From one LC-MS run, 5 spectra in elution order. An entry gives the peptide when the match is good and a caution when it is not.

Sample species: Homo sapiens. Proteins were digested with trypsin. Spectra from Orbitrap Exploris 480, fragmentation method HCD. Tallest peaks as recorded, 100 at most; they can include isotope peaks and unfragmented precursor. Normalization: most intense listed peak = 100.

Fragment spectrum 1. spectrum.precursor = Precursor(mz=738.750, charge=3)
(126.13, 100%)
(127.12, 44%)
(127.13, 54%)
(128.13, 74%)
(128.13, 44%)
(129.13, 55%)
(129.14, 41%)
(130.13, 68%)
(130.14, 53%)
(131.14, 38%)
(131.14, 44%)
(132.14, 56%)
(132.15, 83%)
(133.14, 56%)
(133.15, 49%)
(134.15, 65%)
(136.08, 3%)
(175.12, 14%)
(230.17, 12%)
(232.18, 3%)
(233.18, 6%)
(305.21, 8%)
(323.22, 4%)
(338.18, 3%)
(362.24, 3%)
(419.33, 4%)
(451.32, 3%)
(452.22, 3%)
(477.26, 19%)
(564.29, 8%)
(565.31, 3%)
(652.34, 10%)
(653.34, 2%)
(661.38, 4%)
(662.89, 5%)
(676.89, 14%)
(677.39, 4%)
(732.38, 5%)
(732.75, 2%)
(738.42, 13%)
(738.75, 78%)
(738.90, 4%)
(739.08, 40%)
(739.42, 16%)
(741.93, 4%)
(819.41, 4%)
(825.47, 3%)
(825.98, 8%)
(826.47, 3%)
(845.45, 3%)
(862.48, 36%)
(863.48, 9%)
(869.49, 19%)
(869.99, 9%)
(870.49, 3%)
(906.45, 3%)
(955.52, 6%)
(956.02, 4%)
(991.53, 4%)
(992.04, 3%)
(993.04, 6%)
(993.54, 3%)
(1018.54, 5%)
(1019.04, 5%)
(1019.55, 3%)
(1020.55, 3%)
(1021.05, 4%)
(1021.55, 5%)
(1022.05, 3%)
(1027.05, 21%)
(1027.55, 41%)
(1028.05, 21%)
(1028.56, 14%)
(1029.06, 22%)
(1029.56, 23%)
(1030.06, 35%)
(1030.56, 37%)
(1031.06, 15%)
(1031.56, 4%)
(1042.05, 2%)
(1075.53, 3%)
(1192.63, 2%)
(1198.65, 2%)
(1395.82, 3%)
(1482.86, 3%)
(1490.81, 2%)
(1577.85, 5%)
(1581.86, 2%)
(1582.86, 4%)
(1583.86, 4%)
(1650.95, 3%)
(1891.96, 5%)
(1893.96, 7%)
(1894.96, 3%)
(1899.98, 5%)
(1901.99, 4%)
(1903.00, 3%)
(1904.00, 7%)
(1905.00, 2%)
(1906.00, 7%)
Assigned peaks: -
Peptide matches: not identified

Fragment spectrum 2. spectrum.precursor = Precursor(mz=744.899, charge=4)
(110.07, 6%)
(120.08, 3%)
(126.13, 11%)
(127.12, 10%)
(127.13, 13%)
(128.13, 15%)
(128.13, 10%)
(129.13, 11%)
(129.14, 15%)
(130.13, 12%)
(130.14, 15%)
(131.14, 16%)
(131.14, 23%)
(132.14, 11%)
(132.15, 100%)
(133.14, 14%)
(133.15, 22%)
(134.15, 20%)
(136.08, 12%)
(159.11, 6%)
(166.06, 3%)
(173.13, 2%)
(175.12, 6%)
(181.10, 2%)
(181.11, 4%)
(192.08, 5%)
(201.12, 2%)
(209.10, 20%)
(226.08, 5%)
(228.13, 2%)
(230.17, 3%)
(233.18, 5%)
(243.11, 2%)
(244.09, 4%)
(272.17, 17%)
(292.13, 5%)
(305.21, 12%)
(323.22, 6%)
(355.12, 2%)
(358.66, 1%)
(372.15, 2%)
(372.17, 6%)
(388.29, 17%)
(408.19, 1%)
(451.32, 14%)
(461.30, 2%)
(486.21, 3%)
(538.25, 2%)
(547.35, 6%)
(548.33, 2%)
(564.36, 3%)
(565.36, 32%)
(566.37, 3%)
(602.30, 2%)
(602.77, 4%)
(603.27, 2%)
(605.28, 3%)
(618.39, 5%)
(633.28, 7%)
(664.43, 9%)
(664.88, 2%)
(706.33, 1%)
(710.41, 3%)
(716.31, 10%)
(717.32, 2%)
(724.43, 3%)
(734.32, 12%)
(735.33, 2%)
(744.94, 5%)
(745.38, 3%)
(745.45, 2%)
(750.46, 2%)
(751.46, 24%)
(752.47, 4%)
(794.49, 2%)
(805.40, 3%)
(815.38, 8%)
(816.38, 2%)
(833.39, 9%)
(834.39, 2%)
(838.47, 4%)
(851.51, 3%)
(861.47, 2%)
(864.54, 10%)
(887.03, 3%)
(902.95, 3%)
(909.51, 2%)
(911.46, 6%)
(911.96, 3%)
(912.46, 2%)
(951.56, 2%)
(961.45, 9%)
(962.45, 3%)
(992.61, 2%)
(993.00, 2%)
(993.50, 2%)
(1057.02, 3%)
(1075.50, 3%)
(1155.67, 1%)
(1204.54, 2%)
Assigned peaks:
y(1)+ +K(+304.21) 451.32
y(2)+ +N 565.36
y(3)+ +V 664.43
y(4)+ +S 751.46
y(5)+ +I 864.54
y(6)+ +Q 992.61
y(7)+ +Y 1155.67
y(8)++ +K(+304.21) 794.49
y(9)++ +N 851.51
y(10)++ +A 887.03
y(11)++ +E 951.56
b(2)+ +AH 209.10
b(3)+ +Y 372.17
b(5)+ +GG 486.21
b(6)+ +F 633.28
b(7)+ +T 734.32
b(8)+ +V 833.39
b(9)+ +Q 961.45
b(10)+ +N 1075.50
b(10)++ 538.25
b(11)+ +E 1204.54
b(11)++ 602.77
b(14)++ +ANK(+304.21) 911.46
b(15)++ +Y 993.00
b(16)++ +Q 1057.02
y(2)-H2O+ 547.35
y(2)-NH3+ 548.33
b(7)-H2O+ 716.31
b(7)-H2O++ 358.66
b(8)-H2O+ 815.38
b(8)-H2O++ 408.19
b(14)-NH3++ 902.95
a(2)+ 181.11
a(6)+ 605.28
a(7)+ 706.33
a(8)+ 805.40
int. TV-CO 173.13
int. TV 201.12
int. NE-H2O 226.08
int. VQ 228.13
int. QN 243.11
int. NE 244.09
int. YQ 292.13
int. QNE 372.15
int. ANK(+304.21) 618.39
int. NK(+304.21)Y 710.41
int. K(+304.21)YQ 724.43
int. NK(+304.21)YQ 838.47
immonium H 110.07
immonium F 120.08
immonium Y 136.08
whole tag 305.21
tag reporter 126.13
tag reporter 127.12
tag reporter 127.13
tag reporter 128.13
tag reporter 128.13
tag reporter 129.13
tag reporter 129.14
tag reporter 130.13
tag reporter 130.14
tag reporter 131.14
tag reporter 131.14
tag reporter 132.14
tag reporter 132.15
tag reporter 133.14
tag reporter 133.15
tag reporter 134.15
y(2)+ iso1 566.37
b(11)++ iso1 603.27
b(7)-H2O+ iso1 717.32
b(7)+ iso1 735.33
y(4)+ iso1 752.47
b(8)-H2O+ iso1 816.38
b(8)+ iso1 834.39
b(14)++ iso1 911.96
b(14)++ iso2 912.46
b(9)+ iso1 962.45
b(15)++ iso1 993.50
Peptide matches:
1. AHYGGFTVQNEANK(+304.21)YQISVNK(+304.21) | 0.99

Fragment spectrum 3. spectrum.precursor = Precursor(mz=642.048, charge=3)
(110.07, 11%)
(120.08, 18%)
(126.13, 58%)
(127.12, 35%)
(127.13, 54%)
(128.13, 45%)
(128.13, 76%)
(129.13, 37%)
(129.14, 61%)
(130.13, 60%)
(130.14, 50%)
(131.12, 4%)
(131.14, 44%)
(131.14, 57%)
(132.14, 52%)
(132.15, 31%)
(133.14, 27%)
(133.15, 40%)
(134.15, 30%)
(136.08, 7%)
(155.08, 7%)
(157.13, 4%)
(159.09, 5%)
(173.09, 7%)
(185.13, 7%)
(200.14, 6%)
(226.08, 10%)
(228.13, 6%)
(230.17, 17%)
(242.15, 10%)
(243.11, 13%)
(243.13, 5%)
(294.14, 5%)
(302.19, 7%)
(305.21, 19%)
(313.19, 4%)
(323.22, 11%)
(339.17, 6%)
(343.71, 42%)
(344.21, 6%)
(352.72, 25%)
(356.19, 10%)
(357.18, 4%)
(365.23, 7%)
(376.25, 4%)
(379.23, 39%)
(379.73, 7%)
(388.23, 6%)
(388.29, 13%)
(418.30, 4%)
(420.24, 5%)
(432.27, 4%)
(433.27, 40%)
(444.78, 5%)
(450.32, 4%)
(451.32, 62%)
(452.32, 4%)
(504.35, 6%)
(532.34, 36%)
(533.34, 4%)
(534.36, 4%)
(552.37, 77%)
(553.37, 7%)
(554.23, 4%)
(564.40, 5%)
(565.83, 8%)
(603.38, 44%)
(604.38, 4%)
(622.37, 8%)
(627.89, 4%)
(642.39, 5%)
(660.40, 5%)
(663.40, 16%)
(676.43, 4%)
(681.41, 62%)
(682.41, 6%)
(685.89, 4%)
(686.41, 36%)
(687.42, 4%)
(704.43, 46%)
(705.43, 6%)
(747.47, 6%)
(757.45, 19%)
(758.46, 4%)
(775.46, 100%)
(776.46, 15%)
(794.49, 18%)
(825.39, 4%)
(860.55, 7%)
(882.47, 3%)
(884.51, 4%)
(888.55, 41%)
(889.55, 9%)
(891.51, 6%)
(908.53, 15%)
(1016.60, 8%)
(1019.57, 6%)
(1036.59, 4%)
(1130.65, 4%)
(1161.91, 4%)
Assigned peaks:
y(1)+ +K(+304.21) 451.32
y(2)+ +T 552.37
y(3)+ +Q(+0.98) 681.41
y(4)+ +L 794.49
y(5)+ +N 908.53
y(6)+ +Q 1036.59
b(1)+ +(+304.21)-Q 433.27
b(2)+ +V 532.34
b(3)+ +A 603.38
b(4)+ +T 704.43
b(5)+ +A 775.46
b(6)+ +L 888.55
b(7)+ +Q 1016.60
b(8)+ +N 1130.65
y(2)-H2O+ 534.36
y(3)-H2O+ 663.40
y(5)-NH3+ 891.51
y(6)-NH3+ 1019.57
b(4)-H2O+ 686.41
b(5)-H2O+ 757.45
a(2)+ 504.35
a(4)+ 676.43
a(5)+ 747.47
a(6)+ 860.55
int. AT-H2O 155.08
int. AL-CO 157.13
int. AT 173.09
int. AL 185.13
int. NL-CO 200.14
int. NL 228.13
int. LQ 242.15
int. QN 243.11
int. LQ(+0.98) 243.13
int. ALQ 313.19
int. LQN 356.19
int. NLQ(+0.98) 357.18
whole tag 305.21
tag reporter 126.13
tag reporter 127.12
tag reporter 127.13
tag reporter 128.13
tag reporter 128.13
tag reporter 129.13
tag reporter 129.14
tag reporter 130.13
tag reporter 130.14
tag reporter 131.14
tag reporter 131.14
tag reporter 132.14
tag reporter 132.15
tag reporter 133.14
tag reporter 133.15
tag reporter 134.15
y(1)+ iso1 452.32
b(2)+ iso1 533.34
y(2)+ iso1 553.37
b(3)+ iso1 604.38
y(3)+ iso1 682.41
b(4)-H2O+ iso1 687.42
b(4)+ iso1 705.43
b(5)-H2O+ iso1 758.46
b(5)+ iso1 776.46
b(6)+ iso1 889.55
Peptide matches:
1. (+304.21)-QVATALQNLQ(+0.98)TK(+304.21) | 0.99

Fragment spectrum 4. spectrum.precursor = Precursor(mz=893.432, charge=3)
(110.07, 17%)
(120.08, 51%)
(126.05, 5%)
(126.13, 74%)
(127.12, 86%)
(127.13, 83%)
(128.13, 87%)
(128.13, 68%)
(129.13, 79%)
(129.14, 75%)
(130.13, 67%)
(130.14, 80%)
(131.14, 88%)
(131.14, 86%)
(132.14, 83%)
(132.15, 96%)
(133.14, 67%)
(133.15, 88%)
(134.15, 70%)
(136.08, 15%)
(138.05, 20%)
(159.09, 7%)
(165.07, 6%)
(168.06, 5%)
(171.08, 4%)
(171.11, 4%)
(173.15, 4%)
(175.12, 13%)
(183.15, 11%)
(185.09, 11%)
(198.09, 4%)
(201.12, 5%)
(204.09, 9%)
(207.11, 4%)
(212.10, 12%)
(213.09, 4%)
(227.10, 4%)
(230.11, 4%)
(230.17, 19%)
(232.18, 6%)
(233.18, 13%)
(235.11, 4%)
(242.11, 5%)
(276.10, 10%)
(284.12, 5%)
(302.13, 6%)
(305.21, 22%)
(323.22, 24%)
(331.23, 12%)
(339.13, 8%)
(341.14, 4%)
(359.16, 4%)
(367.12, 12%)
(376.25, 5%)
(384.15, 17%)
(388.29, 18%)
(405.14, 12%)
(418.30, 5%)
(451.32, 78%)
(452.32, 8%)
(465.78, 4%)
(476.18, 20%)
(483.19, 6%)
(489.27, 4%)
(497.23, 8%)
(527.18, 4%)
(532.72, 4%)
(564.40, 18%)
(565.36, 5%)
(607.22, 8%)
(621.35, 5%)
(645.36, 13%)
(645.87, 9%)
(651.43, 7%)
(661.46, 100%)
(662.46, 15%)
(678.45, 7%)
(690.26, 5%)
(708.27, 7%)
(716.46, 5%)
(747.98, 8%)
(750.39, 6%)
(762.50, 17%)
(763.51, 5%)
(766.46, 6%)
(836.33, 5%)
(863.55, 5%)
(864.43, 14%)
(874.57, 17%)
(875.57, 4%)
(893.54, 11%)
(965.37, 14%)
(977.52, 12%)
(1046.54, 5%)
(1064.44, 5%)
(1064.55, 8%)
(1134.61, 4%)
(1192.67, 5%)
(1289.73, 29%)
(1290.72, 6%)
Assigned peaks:
y(1)+ +K(+304.21) 451.32
y(2)+ +I 564.40
y(3)+ +P 661.46
y(3)++ 331.23
y(4)+ +T 762.50
y(5)+ +T 863.55
b(2)+ +M(+15.99)Q 276.10
b(3)+ +E 405.14
b(4)+ +A 476.18
b(5)+ +M 607.22
b(6)+ +T 708.27
b(7)+ +Q 836.33
b(8)+ +E 965.37
b(9)+ +V 1064.44
b(2)-CH4SO+ 212.10
b(3)-CH4SO+ 341.14
b(6)-H2O+ 690.26
int. FS-CO 207.11
int. TQ 230.11
int. FS 235.11
int. VSD-H2O 284.12
int. VSD 302.13
int. TQE 359.16
immonium F 120.08
whole tag 305.21
tag reporter 126.13
tag reporter 127.12
tag reporter 127.13
tag reporter 128.13
tag reporter 128.13
tag reporter 129.13
tag reporter 129.14
tag reporter 130.13
tag reporter 130.14
tag reporter 131.14
tag reporter 131.14
tag reporter 132.14
tag reporter 132.15
tag reporter 133.14
tag reporter 133.15
tag reporter 134.15
y(1)+ iso1 452.32
y(3)+ iso1 662.46
y(4)+ iso1 763.51
Peptide matches:
1. M(+15.99)QEAMTQEVSDVFSDTTTPIK(+304.21) | 0.99

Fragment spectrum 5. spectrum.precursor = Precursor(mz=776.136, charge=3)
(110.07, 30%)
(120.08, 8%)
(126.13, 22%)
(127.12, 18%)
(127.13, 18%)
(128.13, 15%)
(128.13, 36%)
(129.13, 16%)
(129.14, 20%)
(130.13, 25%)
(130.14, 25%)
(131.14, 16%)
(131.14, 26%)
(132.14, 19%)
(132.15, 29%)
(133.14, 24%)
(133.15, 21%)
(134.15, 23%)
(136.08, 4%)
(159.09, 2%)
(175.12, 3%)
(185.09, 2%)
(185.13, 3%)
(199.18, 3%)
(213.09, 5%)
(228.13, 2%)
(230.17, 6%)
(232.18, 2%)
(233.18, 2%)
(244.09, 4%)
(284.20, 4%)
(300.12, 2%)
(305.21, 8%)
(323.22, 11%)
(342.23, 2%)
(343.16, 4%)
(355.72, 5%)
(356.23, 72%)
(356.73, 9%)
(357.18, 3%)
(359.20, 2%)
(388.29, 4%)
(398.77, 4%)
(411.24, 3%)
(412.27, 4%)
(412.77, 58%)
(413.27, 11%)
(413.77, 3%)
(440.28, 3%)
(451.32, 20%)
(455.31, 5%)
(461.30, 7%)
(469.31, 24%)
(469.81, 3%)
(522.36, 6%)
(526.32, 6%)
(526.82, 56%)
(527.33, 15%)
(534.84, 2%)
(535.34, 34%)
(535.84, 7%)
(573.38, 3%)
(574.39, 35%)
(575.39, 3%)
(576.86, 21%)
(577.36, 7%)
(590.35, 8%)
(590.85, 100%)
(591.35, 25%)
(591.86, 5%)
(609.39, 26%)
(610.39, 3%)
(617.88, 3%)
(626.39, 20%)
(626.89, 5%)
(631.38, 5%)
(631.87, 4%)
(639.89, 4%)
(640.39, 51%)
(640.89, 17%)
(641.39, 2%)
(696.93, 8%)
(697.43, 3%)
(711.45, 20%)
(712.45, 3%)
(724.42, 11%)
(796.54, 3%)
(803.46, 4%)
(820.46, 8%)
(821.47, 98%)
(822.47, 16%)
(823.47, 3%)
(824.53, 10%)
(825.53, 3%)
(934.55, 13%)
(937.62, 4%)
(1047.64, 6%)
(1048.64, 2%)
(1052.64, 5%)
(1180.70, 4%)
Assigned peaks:
y(1)+ +K(+304.21) 451.32
y(2)+ +A 522.36
y(3)+ +S 609.39
y(4)+ +D 724.42
y(5)+ +P 821.47
y(5)++ 411.24
y(6)+ +I 934.55
y(7)+ +L 1047.64
b(2)+ +(+304.21)-GV 461.30
b(3)+ +I 574.39
b(4)+ +H 711.45
b(4)++ 356.23
b(5)+ +L 824.53
b(5)++ 412.77
b(6)+ +I 937.62
b(6)++ 469.31
b(7)+ +D 1052.64
b(7)++ 526.82
b(8)+ +Q 1180.70
b(8)++ 590.85
b(9)++ +V 640.39
b(10)++ +L 696.93
y(5)-H2O+ 803.46
b(9)-H2O++ 631.38
b(9)-NH3++ 631.87
a(5)+ 796.54
int. PD-CO 185.09
int. PD 213.09
int. QV 228.13
int. DQ 244.09
int. PDS 300.12
int. DQV 343.16
int. IDQ 357.18
immonium H 110.07
whole tag 305.21
tag reporter 126.13
tag reporter 127.12
tag reporter 127.13
tag reporter 128.13
tag reporter 128.13
tag reporter 129.13
tag reporter 129.14
tag reporter 130.13
tag reporter 130.14
tag reporter 131.14
tag reporter 131.14
tag reporter 132.14
tag reporter 132.15
tag reporter 133.14
tag reporter 133.15
tag reporter 134.15
b(4)++ iso1 356.73
b(5)++ iso1 413.27
b(5)++ iso2 413.77
b(6)++ iso1 469.81
b(7)++ iso1 527.33
b(3)+ iso1 575.39
b(8)++ iso1 591.35
b(8)++ iso2 591.86
y(3)+ iso1 610.39
b(9)++ iso1 640.89
b(9)++ iso2 641.39
b(10)++ iso1 697.43
b(4)+ iso1 712.45
y(5)+ iso1 822.47
y(5)+ iso2 823.47
b(5)+ iso1 825.53
y(7)+ iso1 1048.64
Peptide matches:
1. (+304.21)-GVIHLIDQVLIPDSAK(+304.21) | 0.99